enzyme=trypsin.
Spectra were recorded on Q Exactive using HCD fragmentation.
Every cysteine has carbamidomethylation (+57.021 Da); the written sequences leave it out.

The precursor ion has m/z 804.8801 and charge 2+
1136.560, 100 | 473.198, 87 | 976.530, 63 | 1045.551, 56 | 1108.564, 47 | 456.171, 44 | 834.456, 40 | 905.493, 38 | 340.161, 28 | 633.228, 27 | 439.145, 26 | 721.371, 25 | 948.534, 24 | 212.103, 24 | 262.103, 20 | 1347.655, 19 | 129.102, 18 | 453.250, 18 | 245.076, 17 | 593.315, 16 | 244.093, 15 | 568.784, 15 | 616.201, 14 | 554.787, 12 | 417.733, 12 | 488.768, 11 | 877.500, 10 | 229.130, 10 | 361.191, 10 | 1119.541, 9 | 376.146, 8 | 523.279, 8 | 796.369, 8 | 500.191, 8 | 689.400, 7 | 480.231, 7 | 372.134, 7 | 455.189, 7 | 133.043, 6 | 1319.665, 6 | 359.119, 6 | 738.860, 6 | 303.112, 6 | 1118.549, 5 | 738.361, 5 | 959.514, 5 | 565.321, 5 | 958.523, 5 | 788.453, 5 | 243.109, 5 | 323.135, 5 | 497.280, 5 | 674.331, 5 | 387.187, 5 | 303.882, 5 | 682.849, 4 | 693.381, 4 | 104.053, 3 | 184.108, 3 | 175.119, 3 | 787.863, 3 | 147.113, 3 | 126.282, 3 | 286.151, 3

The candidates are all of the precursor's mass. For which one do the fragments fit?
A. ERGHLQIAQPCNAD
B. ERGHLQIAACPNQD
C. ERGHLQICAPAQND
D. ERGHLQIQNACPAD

Selected: B, ERGHLQIAACPNQD. Count of matched b and y ions: 9 for A, 19 for B, 8 for C and 7 for D.

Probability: 0.98
Peak annotations: 262.10 is y(2) | 376.15 is y(3) | 473.20 is y(4) | 633.23 is y(5) | 286.15 is b(2) | 480.23 is b(4) | 593.32 is b(5) | 721.37 is b(6) | 834.46 is b(7) | 417.73 is b(7)++ | 905.49 is b(8) | 453.25 is b(8)++ | 976.53 is b(9) | 488.77 is b(9)++ | 1136.56 is b(10) | 568.78 is b(10)++ | 1347.66 is b(12) | 674.33 is b(12)++ | 738.36 is b(13)++ | 244.09 is y(2)-H2O | 245.08 is y(2)-NH3 | 359.12 is y(3)-NH3 | 455.19 is y(4)-H2O | 456.17 is y(4)-NH3 | 616.20 is y(5)-NH3 | 958.52 is b(9)-H2O | 1118.55 is b(10)-H2O | 1119.54 is b(10)-NH3 | 565.32 is a(5) | 693.38 is a(6) | 877.50 is a(8) | 948.53 is a(9) | 1108.56 is a(10) | 1319.67 is a(12) | 796.37 is precursor-NH3++ | 184.11 is internal PN-CO | 212.10 is internal PN | 243.11 is internal NQ | 303.11 is internal AAC | 340.16 is internal PNQ | 372.13 is internal CPN | 500.19 is internal CPNQ | 133.04 is imm. C(cam) | 738.86 is b(13)++ iso1